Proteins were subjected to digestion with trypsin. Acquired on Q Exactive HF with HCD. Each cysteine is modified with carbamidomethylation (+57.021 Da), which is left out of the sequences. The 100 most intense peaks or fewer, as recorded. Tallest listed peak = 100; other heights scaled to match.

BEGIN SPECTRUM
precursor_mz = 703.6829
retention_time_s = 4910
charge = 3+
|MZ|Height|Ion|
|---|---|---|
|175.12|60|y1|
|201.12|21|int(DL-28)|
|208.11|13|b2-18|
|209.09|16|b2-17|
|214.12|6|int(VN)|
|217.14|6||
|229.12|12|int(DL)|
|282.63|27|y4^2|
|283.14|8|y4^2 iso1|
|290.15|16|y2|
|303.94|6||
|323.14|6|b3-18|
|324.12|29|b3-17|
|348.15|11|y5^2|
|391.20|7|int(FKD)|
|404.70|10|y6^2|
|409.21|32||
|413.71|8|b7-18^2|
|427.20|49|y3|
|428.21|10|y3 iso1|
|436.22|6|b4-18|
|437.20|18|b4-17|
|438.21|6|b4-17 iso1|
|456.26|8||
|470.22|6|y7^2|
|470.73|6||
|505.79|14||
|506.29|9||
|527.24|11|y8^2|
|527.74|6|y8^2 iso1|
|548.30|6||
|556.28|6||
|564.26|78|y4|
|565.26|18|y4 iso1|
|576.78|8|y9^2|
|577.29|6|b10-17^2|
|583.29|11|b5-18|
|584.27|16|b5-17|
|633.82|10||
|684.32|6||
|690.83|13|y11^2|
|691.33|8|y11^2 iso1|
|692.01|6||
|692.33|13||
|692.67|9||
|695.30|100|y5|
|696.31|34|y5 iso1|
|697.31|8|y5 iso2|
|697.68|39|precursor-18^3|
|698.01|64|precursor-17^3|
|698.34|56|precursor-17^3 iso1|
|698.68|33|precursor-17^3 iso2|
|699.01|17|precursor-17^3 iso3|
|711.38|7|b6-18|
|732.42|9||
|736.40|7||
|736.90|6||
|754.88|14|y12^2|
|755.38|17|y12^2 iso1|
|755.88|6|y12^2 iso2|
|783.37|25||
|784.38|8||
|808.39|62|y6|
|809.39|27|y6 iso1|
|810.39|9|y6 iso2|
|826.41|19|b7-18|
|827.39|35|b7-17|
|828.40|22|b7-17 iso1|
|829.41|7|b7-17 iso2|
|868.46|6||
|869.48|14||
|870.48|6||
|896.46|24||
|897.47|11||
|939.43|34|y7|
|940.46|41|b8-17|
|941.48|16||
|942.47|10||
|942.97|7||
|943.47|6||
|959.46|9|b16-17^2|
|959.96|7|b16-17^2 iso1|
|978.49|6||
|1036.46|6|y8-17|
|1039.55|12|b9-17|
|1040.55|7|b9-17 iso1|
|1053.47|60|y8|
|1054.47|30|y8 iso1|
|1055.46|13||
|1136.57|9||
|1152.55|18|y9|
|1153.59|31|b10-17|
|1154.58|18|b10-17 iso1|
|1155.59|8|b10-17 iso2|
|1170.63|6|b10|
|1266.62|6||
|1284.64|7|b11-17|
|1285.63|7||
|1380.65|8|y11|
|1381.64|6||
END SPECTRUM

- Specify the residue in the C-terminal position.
  R, that is, arginine.

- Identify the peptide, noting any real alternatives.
  QPDLFKDIVNMLMHHDR 99%

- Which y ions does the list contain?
  y1, y2, y3, y4, y5, y6, y7, y8, y9, y11 and y12.